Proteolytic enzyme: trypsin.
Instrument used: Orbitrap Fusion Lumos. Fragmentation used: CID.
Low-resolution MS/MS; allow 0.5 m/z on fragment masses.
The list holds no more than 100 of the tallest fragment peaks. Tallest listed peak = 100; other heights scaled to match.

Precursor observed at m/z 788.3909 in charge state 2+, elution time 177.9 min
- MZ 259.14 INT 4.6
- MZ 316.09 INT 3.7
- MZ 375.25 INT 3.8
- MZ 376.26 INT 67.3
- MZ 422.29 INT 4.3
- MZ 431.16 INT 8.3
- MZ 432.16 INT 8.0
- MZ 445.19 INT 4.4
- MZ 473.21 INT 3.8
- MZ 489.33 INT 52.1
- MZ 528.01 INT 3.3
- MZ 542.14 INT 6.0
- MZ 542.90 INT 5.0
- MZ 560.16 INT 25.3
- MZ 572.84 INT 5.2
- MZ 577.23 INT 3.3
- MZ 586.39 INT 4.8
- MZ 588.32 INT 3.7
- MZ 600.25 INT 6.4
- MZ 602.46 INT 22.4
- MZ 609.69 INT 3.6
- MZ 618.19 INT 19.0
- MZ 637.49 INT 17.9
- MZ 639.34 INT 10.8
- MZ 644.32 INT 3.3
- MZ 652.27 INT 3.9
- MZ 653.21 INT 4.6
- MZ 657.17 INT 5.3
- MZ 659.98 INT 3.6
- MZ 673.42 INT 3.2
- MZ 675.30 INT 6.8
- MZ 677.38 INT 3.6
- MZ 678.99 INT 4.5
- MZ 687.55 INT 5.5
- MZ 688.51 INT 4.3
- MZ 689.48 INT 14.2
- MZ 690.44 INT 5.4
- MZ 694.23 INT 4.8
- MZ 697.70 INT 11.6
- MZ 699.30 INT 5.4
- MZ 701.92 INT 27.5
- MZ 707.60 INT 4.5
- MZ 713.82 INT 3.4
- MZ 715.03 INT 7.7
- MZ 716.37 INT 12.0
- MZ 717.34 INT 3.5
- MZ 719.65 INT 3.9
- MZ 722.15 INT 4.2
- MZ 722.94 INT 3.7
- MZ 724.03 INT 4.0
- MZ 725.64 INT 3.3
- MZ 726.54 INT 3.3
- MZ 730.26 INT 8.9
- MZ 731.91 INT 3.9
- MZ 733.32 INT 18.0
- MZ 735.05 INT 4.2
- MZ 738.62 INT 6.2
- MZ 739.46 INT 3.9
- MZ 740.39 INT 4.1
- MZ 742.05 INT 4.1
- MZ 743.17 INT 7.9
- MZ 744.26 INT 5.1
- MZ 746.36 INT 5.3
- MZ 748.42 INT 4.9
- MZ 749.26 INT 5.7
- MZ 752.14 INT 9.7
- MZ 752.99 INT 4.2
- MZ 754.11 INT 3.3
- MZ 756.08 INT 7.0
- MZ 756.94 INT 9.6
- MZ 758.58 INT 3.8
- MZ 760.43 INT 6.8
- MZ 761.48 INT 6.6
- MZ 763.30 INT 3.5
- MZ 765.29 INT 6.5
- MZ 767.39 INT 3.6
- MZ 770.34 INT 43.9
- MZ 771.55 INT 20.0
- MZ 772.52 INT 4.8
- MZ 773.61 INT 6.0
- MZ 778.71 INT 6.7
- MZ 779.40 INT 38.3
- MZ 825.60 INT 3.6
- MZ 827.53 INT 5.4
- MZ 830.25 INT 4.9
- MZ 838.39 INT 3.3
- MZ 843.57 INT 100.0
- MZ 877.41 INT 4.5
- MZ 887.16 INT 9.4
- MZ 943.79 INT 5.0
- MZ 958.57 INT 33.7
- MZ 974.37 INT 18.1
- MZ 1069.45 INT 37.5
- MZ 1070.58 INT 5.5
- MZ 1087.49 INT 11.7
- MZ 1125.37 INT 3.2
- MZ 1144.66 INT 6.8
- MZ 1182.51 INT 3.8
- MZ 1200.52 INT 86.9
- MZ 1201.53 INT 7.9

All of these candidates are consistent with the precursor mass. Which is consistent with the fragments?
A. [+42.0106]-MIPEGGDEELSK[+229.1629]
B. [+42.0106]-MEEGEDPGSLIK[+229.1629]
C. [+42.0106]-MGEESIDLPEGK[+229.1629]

[+42.0106]-MEEGEDPGSLIK[+229.1629], choice B. b and y ions matched: 4 for A, 20 for B and 9 for C.

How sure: near certain
Explained peaks: 376.26 y1, 432.16 b3, 489.33 y2, 600.25 b5-H2O, 602.46 y3, 618.19 b5, 637.49 y10 2+, 689.48 y4, 690.44 y4 iso1, 701.92 y11 2+, 733.32 b6, 779.40 p-H2O 2+, 825.60 y6-H2O, 830.25 b7, 843.57 y6, 958.57 y7, 974.37 b9, 1069.45 b10-H2O, 1087.49 b10 or y8, 1144.66 y9, 1182.51 b11-H2O, 1200.52 b11, 1201.53 b11 iso1